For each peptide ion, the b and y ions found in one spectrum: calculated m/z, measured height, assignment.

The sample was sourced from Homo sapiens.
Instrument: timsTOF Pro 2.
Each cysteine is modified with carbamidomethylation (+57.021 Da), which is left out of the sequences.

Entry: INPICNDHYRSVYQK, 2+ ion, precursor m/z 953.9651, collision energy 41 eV
827.372 16 b7
943.500 51 y7
1080.558 42 y8
1195.585 100 y9
1309.628 42 y10
1469.659 87 y11

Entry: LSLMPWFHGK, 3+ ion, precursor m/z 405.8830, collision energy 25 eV
341.193 62 y3
386.200 100 y6^2+
451.721 89 y7^2+
488.262 6 y4
674.341 38 y5
771.394 6 y6
902.434 49 y7

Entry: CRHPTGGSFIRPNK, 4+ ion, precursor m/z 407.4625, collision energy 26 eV
317.139 42 b2
358.208 27 y3
383.674 53 b7^2+
387.735 13 y6^2+
431.251 60 y7^2+
454.198 100 b3
514.310 29 y4
538.796 54 y10^2+
587.322 31 y11^2+
627.394 24 y5
652.298 18 b5
774.462 21 y6
853.373 41 b8
861.494 22 y7
918.516 22 y8
975.537 24 y9
1076.585 28 y10